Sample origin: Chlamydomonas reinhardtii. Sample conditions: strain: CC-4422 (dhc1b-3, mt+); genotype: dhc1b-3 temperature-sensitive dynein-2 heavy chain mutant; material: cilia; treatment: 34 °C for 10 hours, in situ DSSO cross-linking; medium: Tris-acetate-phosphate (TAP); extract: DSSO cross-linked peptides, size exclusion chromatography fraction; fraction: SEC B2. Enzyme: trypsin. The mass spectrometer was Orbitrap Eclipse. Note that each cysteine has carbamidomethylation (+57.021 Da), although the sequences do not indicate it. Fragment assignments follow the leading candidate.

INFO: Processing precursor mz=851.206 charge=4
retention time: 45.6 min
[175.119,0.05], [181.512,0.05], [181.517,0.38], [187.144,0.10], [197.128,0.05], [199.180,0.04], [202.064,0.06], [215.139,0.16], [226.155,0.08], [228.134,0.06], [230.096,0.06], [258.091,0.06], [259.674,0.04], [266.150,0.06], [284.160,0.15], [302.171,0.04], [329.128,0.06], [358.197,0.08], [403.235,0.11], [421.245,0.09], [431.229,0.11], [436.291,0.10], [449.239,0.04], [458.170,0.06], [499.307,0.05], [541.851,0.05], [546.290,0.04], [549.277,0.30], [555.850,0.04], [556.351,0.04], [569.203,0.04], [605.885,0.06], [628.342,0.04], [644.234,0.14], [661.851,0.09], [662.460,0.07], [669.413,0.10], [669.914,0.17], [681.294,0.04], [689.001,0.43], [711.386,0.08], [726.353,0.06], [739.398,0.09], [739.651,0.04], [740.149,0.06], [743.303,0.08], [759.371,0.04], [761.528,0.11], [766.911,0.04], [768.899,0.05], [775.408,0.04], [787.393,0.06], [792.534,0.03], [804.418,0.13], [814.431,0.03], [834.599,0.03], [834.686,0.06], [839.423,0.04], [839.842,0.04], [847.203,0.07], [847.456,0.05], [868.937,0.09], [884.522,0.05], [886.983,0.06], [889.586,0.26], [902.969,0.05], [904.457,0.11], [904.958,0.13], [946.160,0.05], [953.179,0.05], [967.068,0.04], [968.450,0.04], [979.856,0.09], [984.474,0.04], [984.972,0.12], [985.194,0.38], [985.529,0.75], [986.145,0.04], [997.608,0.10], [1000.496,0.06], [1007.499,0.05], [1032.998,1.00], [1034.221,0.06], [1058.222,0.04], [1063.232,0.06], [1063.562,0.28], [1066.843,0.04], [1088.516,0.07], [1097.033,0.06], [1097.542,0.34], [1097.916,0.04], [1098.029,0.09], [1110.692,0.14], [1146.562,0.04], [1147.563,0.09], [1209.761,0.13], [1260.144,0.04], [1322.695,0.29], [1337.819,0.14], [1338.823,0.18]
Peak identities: 175.119 -> y1 | 187.144 -> a2 | 197.128 -> b2-H2O | 215.139 -> b2 | 226.155 -> PK internal | 228.134 -> VQ internal | 230.096 -> PC-CO internal | 258.091 -> PC internal | 284.160 -> b3-H2O | 302.171 -> b3 | 329.128 -> PCA internal | 421.245 -> a4 | 431.229 -> b4-H2O | 436.291 -> PPLK internal | 449.239 -> b4 | 458.170 -> PCAE internal | 499.307 -> b9²⁺ | 546.290 -> b5 | 549.277 -> y9²⁺ | 555.850 -> b10²⁺ | 556.351 -> b10²⁺ isotope | 644.234 -> PCAEAD internal | 661.851 -> y11²⁺ | 662.460 -> PPLKLI internal | 669.413 -> b12²⁺ | 689.001 -> y18³⁺ | 711.386 -> y12²⁺ | 768.899 -> y13²⁺ | 804.418 -> y14²⁺ | 868.937 -> y15²⁺ | 884.522 -> b8 | 904.457 -> y16²⁺ | 904.958 -> y16²⁺ isotope | 984.474 -> y17²⁺ | 985.194 -> y26³⁺ | 985.529 -> y26³⁺ isotope | 997.608 -> b9 | 1000.496 -> y8 | 1032.998 -> y18²⁺ | 1034.221 -> y27³⁺ | 1063.232 -> y28³⁺ | 1088.516 -> y19-NH3²⁺ | 1097.033 -> y19²⁺ | 1097.542 -> y9 | 1110.692 -> b10 | 1146.562 -> y20²⁺ | 1209.761 -> b11 | 1322.695 -> y11 | 1337.819 -> b12 | 1338.823 -> b12 isotope
Possible peptides:
#1 LTSFPPLKLIVQPCAEADVPKPPVEEELER (0.99)
Mods: only the fixed ones | Formula: C154H249N37O47S